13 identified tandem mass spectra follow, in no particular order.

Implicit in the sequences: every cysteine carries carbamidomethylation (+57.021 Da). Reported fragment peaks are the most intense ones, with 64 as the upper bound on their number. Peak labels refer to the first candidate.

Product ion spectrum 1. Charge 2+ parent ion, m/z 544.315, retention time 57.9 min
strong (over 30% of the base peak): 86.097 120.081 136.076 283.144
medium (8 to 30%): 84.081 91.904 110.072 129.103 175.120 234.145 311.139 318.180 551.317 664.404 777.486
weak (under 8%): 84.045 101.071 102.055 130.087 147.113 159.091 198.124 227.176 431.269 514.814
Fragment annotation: y1+ +K (147.113), y2+ +S (234.145), y5+ +FGI (551.317), y6+ +L (664.404), y7+ +L (777.486), b2+ +FY (311.139), y1-H2O+ (129.103), y1-NH3+ (130.087), a2+ (283.144), internal LL (227.176), internal LFG (318.180), imm(K-NH3) (84.081), imm(L/I) (86.097), imm(F) (120.081), imm(Y) (136.076)
First choice: FYLLFGISK
P(correct): 0.99

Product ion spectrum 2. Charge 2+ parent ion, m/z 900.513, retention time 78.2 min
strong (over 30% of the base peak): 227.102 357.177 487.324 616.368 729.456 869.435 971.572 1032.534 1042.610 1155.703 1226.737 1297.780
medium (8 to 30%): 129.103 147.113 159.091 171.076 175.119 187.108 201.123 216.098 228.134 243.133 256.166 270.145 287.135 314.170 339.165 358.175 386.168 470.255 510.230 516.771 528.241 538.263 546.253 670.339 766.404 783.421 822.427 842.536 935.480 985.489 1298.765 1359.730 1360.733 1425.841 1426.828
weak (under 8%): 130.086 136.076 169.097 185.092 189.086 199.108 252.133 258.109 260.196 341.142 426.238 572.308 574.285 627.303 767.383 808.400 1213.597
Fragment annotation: y1+ +K (147.113), y2+ +I (260.196), y4+ +NI (487.324), y5+ +E (616.368), y6+ +L (729.456), y7+ +L (842.536), y8+ +E (971.572), y9+ +A (1042.610), y10+ +I (1155.703), y11+ +A (1226.737), y12+ +A (1297.780), y13+ +Q (1425.841), b2+ +VS (187.108), b6+ (574.285), y1-H2O+ (129.103), y1-NH3+ (130.086), b2-H2O+ (169.097), b3-H2O+ (270.145), b4-H2O+ (357.177), b7-H2O+ (627.303), internal ST-H2O (171.076), internal ST (189.086), internal SQ (216.098), internal NI (228.134), internal EL (243.133), internal AAI (256.166), internal SQA (287.135), internal IAE (314.170), internal SQAA (358.175)
First choice: VSTSQAAIAELLENIIK
P(correct): 0.99

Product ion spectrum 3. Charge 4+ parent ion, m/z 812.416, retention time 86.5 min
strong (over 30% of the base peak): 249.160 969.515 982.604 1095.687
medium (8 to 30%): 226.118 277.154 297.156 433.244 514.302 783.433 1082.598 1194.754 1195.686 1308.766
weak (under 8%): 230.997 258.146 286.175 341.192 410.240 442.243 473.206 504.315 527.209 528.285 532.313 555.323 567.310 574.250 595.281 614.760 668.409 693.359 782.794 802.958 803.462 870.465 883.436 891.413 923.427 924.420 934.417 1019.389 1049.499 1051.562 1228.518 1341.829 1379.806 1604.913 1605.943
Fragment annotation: y3+ +GHK (341.192), y4+ +T (442.243), y5+ +L (555.323), y6+ +I (668.409), y7+ +D (783.433), y8+ +W (969.515), y9+ +I (1082.598), y10+ +I (1195.686), y11+ +I (1308.766), y12+ +A (1379.806), y14+ +PQ (1604.913), y14++ (802.958), b2+ +YL (277.154), b6-H2O+ (693.359), a2+ (249.160), internal PQ (226.118), internal PQA (297.156), internal PQAI (410.240), internal PLM[Oxidation]D (473.206), internal IIWD (528.285), internal PLM[Oxidation]DT (574.250)
First choice: YLVTFSPLM[Oxidation]DTQDDPQAIIIWDILTGHK
P(correct): 0.90

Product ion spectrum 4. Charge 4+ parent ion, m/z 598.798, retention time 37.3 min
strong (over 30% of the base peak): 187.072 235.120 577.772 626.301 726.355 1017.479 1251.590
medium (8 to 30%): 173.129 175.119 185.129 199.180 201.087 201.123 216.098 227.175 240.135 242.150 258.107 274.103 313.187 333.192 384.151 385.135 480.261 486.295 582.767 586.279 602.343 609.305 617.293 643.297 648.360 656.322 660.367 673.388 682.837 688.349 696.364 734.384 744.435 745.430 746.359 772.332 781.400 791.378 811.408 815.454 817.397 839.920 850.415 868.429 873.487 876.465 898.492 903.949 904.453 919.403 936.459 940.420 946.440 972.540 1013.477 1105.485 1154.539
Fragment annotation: y2+ +WK (333.192), y3+ +F (480.261), y4+ +E (609.305), y5+ +H (746.359), y6+ +A (817.397), y7+ +E (946.440), y8+ +A (1017.479), y9+ +H (1154.539), y9++ (577.772), y10+ +P (1251.590), y10++ (626.301), y11++ +L (682.837), y12++ +S (726.355), y14++ +GL (811.408), y15++ +G (839.920), y16++ +G (868.429), y17++ +A (903.949), b2+ +AL (185.129), b3+ +Q (313.187), b6+ +SGE (586.279), b15++ (688.349), y10-H2O++ (617.293), internal LS-CO (173.129), internal GE (187.072), internal EA (201.087), internal LS (201.123), internal QS (216.098), internal PH (235.120), internal LQ (242.150), internal GEA (258.107), internal SGE (274.103), internal PHAEAH (643.297), y17++ M+1 (904.453)
First choice: ALQSGEAGGGLSLPHAEAHEFWK
P(correct): 0.99

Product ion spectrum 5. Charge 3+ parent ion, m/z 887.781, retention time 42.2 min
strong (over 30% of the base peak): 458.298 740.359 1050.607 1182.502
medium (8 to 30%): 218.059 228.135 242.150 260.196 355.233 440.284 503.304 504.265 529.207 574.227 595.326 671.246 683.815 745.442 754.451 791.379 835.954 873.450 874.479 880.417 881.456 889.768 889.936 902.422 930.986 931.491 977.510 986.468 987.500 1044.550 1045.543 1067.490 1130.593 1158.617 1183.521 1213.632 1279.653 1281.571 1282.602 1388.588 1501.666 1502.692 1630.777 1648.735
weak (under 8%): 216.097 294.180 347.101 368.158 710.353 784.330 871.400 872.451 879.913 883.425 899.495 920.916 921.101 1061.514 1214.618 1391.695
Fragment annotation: y2+ +LK (260.196), y4+ +PT (458.298), y7+ +TSV (745.442), y8+ +E (874.479), y10+ +QQ (1130.593), y15++ (881.456), y16++ +V (930.986), y18++ +NI (1044.550), b2+ +GC (218.059), b3+ +E (347.101), b5+ +NL (574.227), y4-H2O+ (440.284), y15-H2O++ (872.451), y21-H2O++ (1213.632), b6-NH3+ (671.246), b7-NH3+ (784.330), y16++ M+1 (931.491)
First choice: GCENLNIVQDKIM[Oxidation]QQETSVPTLK
P(correct): 0.90

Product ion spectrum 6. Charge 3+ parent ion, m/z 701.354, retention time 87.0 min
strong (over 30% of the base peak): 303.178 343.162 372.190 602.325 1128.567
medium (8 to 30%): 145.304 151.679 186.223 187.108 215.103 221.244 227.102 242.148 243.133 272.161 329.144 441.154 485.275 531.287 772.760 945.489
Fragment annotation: y2+ +QR (303.178), y4+ +ID (531.287), y5+ +A (602.325), y10+ (1128.567), b3+ +[Gln->pyro-Glu]-QFL (372.190), b4+ +I (485.275), internal SV (187.108), internal LND (343.162)
First choice: [Gln->pyro-Glu]-QFLILNDFPSVNEAIDQR
P(correct): 0.90

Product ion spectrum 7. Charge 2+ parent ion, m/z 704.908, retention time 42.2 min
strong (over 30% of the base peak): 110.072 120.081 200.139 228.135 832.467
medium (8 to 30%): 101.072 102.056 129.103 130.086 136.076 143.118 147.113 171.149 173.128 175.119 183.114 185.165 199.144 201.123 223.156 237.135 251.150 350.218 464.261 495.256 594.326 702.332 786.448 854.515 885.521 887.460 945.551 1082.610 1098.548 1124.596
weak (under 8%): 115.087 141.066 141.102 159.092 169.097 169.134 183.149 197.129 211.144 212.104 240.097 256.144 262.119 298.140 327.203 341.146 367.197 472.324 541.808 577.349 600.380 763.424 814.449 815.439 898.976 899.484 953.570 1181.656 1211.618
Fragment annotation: y1+ +R (175.119), y7+ (832.467), y8+ +L (945.551), y9+ +H (1082.610), y9++ (541.808), b2+ +NI (228.135), b3+ +V (327.203), b4+ +H (464.261), b5+ +L (577.349), y7-H2O+ (814.449), y7-NH3+ (815.439), a2+ (200.139), internal PV-CO (169.134), internal LP-CO (183.149), internal PV (197.129), internal LP (211.144), internal HL-CO (223.156), internal VH (237.135), internal HL (251.150), internal IVH (350.218), imm(H) (110.072), imm(F) (120.081)
First choice: NIVHLPVFLNSR
P(correct): 0.90

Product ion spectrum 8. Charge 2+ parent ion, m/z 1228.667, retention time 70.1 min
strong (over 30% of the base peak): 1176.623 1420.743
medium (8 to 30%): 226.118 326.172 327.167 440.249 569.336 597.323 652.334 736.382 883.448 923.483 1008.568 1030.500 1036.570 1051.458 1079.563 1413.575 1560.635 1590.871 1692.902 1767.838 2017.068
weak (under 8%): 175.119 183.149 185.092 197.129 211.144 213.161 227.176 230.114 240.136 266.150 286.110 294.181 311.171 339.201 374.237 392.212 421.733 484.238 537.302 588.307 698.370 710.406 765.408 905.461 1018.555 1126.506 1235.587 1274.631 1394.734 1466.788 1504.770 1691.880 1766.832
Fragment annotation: y4+ (374.237), y8+ (736.382), y9+ +F (883.448), y11+ +PV (1079.563), y12+ +P (1176.623), y14+ +PF (1420.743), y16+ +GI (1590.871), y17+ +T (1691.880), y20+ +PLD (2017.068), b2+ +LP (211.144), b3+ +Q (339.201), b4+ +T (440.249), b5+ +P (537.302), b7+ +LD (765.408), b9+ +TG (923.483), b10+ +I (1036.570), b9-H2O+ (905.461), b10-H2O+ (1018.555), a2+ (183.149), a10+ (1008.568), internal PV (197.129), internal PQ (226.118), internal QT (230.114), internal PPV (294.181), internal PLD (326.172), internal PQT (327.167), internal PLDTG (484.238), internal PLDTGI (597.323)
First choice: LPQTPLDTGIPFPPVFSTSSAGVK
P(correct): 0.90

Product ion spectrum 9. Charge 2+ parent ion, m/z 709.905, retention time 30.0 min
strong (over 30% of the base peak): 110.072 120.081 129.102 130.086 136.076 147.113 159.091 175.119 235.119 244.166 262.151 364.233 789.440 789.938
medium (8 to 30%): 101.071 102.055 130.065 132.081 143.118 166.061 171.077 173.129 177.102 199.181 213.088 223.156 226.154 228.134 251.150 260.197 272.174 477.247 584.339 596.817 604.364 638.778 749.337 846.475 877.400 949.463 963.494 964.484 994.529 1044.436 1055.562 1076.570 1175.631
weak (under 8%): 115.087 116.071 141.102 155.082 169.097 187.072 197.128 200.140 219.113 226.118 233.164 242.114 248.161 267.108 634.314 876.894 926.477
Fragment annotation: y1+ +K (147.113), y2+ +P (244.166), y10+ (1055.562), y11++ +H (596.817), b3+ +ILH (364.233), b9+ (963.494), b10+ +I (1076.570), b11+ +V (1175.631), y1-H2O+ (129.102), y1-NH3+ (130.086), y2-H2O+ (226.154), a2+ (199.181), imm(Q) (101.071), imm(E) (102.055), imm(H) (110.072)
First choice: ILHLQGEGDIVPK
P(correct): 0.99

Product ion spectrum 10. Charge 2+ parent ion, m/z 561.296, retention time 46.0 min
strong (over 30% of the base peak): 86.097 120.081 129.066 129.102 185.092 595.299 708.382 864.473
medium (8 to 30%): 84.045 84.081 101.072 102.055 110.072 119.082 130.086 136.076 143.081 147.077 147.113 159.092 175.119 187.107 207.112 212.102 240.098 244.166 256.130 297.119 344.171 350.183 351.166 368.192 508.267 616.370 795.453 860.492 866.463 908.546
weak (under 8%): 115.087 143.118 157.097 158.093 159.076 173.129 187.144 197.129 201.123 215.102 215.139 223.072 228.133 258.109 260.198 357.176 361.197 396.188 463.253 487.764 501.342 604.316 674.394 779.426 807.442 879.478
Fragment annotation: y1+ +K (147.113), y2+ +L (260.198), y4+ +QL (501.342), y5+ +D (616.370), y6+ +Y (779.426), y7+ +S (866.463), b2+ +[Acetyl]-AA (185.092), b3+ +A (256.130), y1-H2O+ (129.102), y1-NH3+ (130.086), a2+ (157.097), a3+ (228.133), internal DQL (357.176), imm(Q-NH3) (84.045), imm(K-NH3) (84.081), imm(L/I) (86.097), imm(Q) (101.072), imm(Y) (136.076)
First choice: [Acetyl]-AAASYDQLLK
P(correct): 0.98
Probable co-eluting peptide: EQGVLSFWR/2 at m/z 561.29, with y1+ (175.119), b2+ (258.109), y2+ (361.197), y3+ (508.267), y4+ (595.299), y5+ (708.382), y7+ (864.473)

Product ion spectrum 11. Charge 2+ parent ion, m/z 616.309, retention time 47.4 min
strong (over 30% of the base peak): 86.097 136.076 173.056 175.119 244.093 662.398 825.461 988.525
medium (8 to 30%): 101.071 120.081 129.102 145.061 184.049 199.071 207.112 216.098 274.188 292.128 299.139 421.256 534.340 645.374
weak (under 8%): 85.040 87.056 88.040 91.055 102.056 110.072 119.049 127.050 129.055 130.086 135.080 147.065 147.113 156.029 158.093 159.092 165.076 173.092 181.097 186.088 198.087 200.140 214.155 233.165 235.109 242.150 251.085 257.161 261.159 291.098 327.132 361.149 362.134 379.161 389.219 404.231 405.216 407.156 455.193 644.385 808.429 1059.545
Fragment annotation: y1+ +R (175.119), y2+ +V (274.188), y3+ +F (421.256), y4+ +L (534.340), y5+ +Q (662.398), y6+ +Y (825.461), y7+ +Y (988.525), b2+ +DG (173.056), b3+ +A (244.093), b4+ +Y (407.156), y1-NH3+ (158.093), y2-NH3+ (257.161), y3-NH3+ (404.231), y5-NH3+ (645.374), y6-NH3+ (808.429), a1+ (88.040), a2+ (145.061), a3+ (216.098), a4+ (379.161), internal AY-CO (207.112), internal QL-CO (214.155), internal LF-CO (233.165), internal AY (235.109), internal QL (242.150), internal LF (261.159), internal YQ (292.128), internal YY-CO (299.139), internal YY (327.132), internal QLF (389.219), internal YQL (405.216), internal YYQ (455.193), imm(L/I) (86.097), imm(Q) (101.071), imm(F) (120.081), imm(Y) (136.076)
First choice: DGAYYQLFVR
P(correct): 0.99

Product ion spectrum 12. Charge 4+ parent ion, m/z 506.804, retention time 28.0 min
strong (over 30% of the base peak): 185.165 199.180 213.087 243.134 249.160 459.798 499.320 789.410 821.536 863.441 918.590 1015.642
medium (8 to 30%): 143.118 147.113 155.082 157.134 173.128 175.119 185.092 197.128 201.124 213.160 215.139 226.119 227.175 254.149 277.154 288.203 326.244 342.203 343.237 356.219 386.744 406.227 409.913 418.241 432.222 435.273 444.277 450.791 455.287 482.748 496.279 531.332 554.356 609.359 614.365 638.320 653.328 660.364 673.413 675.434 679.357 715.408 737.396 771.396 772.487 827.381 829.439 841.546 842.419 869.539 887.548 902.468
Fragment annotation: y1+ +K (147.113), y3+ +PV (343.237), y7+ (821.536), y8+ +P (918.590), y8++ (459.798), y9+ +P (1015.642), y11++ +PD (614.365), y11+++ (409.913), b2+ +VL (213.160), b3+ +L (326.244), b4+ +E (455.287), b5+ +V (554.356), a2+ (185.165), internal LEV (342.203), internal LLE (356.219), internal PPPRPK (673.413), internal PRPKPV (675.434)
First choice: VLLEVATAPDPPPRPKPVK
P(correct): 0.99

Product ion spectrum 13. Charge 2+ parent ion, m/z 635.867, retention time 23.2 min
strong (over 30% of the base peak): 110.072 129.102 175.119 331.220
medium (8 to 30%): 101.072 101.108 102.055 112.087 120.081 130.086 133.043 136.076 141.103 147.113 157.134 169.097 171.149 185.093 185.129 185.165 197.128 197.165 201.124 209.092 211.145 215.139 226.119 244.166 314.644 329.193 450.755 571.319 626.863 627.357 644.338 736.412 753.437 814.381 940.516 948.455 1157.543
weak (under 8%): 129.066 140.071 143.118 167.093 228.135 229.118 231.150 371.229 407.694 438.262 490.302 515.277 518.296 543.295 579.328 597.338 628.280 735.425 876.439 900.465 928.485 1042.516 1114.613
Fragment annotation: y1+ +R (175.119), y2+ +R (331.220), y4+ +PD (543.295), y6+ +PL (753.437), y7++ +F (450.755), y8++ +E (515.277), b3+ +KIE (371.229), b4+ +F (518.296), b8+ (940.516), y6-H2O+ (735.425), y6-NH3+ (736.412), b5-H2O+ (597.338), a1+ (101.108), a4+ (490.302), prec-H2O++ (626.863), prec-NH3++ (627.357), internal PLPDR (579.328), imm(E) (102.055), imm(R-NH3) (112.087), imm(F) (120.081)
First choice: KIEFPLPDRR
P(correct): 0.99

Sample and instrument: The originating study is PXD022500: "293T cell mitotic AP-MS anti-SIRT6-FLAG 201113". Species of origin: Homo sapiens. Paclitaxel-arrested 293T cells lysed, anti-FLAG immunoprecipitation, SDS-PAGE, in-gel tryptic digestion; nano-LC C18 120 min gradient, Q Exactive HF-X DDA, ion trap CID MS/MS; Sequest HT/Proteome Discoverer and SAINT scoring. Conditions of this sample: strain: HEK293T; material: cells; treatment: paclitaxel (mitotic arrest); time: mitosis; medium: DMEM with 10% fetal bovine serum; extract: anti-FLAG immunoprecipitation, in-gel digest. Digestion was done with trypsin. Acquired with HCD fragmentation.